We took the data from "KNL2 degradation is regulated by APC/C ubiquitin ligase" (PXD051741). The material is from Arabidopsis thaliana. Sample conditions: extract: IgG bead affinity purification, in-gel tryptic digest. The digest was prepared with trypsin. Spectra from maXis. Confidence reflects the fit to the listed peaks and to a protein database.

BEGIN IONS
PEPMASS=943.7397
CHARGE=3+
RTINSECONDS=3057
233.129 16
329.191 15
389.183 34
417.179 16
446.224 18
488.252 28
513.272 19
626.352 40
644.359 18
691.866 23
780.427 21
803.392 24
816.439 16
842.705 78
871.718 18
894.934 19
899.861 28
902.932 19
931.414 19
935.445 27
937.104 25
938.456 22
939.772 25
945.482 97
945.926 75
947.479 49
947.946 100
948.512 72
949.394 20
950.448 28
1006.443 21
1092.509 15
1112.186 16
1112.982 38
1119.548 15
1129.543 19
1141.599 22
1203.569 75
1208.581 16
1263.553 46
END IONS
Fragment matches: 899.861 [y15++], 949.394 [y16++ +V], 1112.982 [y19++ +DVL], 1263.553 [y22++ +PGF], 842.705 [y22+++], 871.718 [y23+++ +S]
Candidate sequences:
1. ESSPGFDVLVDNEAGDSEYYHVEDR (0.60)
2. another sequence or form (0.40)
Measured neutral mass: 2828.197 Da